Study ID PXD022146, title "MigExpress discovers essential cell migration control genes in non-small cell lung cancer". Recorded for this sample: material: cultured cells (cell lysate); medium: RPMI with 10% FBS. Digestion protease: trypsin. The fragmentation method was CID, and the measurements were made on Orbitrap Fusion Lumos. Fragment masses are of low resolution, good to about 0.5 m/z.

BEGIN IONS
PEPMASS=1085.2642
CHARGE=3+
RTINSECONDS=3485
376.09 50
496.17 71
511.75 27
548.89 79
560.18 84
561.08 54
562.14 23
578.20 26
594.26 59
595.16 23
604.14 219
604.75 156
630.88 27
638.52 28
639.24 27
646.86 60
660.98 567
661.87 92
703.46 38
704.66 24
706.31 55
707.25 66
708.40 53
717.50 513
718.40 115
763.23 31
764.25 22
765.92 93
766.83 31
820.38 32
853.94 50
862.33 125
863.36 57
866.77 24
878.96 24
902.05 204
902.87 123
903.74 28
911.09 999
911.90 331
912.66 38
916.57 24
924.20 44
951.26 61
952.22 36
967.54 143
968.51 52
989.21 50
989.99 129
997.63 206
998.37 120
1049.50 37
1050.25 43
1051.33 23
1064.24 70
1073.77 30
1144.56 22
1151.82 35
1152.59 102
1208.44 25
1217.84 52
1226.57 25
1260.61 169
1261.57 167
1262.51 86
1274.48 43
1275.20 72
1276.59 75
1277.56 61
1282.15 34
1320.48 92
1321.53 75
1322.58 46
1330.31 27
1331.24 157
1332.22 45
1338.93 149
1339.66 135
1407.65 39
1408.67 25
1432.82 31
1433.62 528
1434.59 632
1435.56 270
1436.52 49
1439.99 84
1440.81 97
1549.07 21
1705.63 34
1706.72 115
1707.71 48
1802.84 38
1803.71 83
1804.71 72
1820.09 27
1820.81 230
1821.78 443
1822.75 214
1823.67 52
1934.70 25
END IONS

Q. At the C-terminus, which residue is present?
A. K (lysine).

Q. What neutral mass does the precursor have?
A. The expression (m/z − 1.00728) × 3 evaluates to 3252.771 Da.

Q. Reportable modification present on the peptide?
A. Yes. The peptide carries the following: a TMT 6/10/11-plex tag on the N-terminus, carbamidomethylation on C7, oxidation on W13, dioxidation on W22 and a TMT 6/10/11-plex tag on K23.

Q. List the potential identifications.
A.
1. (tmt)-HEPIGVC(cam)GQIIPW(ox)NFPLVMLIW(diox)K(tmt), probability 90%

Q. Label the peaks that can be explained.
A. 376.09 -> y_1 | 496.17 -> b_2 | 511.75 -> b_7(2+) | 594.26 -> y_2 | 595.16 -> y_2 isotope | 604.14 -> b_9(2+) | 630.88 -> y_8(2+) | 660.98 -> b_10(2+) | 706.31 -> b_4 | 707.25 -> y_3 | 717.50 -> b_11(2+) | 763.23 -> b_5 | 765.92 -> b_12(2+) | 820.38 -> y_4 | 862.33 -> b_6 or y_11(2+) | 866.77 -> b_13(2+) | 911.09 -> y_12(2+) | 967.54 -> y_13(2+) | 997.63 -> b_15(2+) | 1152.59 -> b_18(2+) | 1260.61 -> y_8 | 1261.57 -> y_8 isotope | 1320.48 -> b_10 | 1321.53 -> b_10 isotope | 1331.24 -> y_20(2+) | 1407.65 -> y_9 | 1408.67 -> y_9 isotope | 1433.62 -> b_11 | 1439.99 -> b_22(2+) | 1706.72 -> y_11-NH3 | 1707.71 -> y_11-NH3 isotope | 1820.81 -> y_12

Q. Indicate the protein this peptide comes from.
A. Aldehyde dehydrogenase 1A1 (ALDH1A1, P00352), residues 157 to 179.